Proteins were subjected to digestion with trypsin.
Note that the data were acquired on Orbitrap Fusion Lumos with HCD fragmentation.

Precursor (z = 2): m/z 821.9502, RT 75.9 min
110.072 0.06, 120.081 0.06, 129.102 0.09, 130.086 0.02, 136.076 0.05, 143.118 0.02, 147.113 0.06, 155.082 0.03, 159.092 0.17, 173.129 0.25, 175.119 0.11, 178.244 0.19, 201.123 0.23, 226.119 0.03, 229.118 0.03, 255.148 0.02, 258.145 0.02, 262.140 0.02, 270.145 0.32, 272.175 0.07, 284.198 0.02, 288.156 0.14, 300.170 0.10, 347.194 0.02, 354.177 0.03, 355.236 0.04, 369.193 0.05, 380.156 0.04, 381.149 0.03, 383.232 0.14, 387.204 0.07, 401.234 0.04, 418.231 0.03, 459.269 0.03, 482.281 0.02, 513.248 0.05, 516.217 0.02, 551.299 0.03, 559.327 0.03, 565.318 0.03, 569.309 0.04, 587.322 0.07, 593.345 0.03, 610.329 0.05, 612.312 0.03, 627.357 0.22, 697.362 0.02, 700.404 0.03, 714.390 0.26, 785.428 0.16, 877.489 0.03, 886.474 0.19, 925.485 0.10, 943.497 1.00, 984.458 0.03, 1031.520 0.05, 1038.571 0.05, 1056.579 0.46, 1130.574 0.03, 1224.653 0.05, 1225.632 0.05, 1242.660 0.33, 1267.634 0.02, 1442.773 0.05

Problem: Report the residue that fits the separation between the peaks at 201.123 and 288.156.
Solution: Taking the difference yields 87.033, in agreement with serine (S), residue mass 87.032.

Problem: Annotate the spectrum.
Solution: 175.119 [y1], 459.269 [y4], 627.357 [y6], 714.390 [y7], 785.428 [y8], 886.474 [y9], 943.497 [y10], 1056.579 [y11], 1242.660 [y12], 1442.773 [y14], 201.123 [b2], 288.156 [b3], 587.322 [b5], 700.404 [b6], 610.329 [y6-NH3], 697.362 [y7-NH3], 925.485 [y10-H2O], 1038.571 [y11-H2O], 1224.653 [y12-H2O], 1225.632 [y12-NH3], 270.145 [b3-H2O], 383.232 [b4-H2O], 569.309 [b5-H2O], 173.129 [a2], 559.327 [a5], 226.119 [PAG internal], 272.175 [IW-CO internal], 300.170 [IW internal], 354.177 [PAGQ internal], 369.193 [SIW-H2O internal], 387.204 [SIW internal], 159.092 [imm. W]

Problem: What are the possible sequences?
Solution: TVSIWLGTASPAGQVR
Certainty: near certain, 99%
Alternative assignments: none close

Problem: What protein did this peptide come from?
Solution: N-acetylmuramoyl-L-alanine amidase (Moth_0517, Q2RL42), residues 146 to 161 (other genes whose proteins hold it: 1).

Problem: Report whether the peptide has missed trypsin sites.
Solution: No missed sites.

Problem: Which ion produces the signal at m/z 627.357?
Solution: mz=627.357; ion=y6; description=the last 6 residues (PAGQVR), charge 1+

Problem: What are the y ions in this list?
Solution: y1, y4, y6, y7, y8, y9, y10, y11, y12 and y14.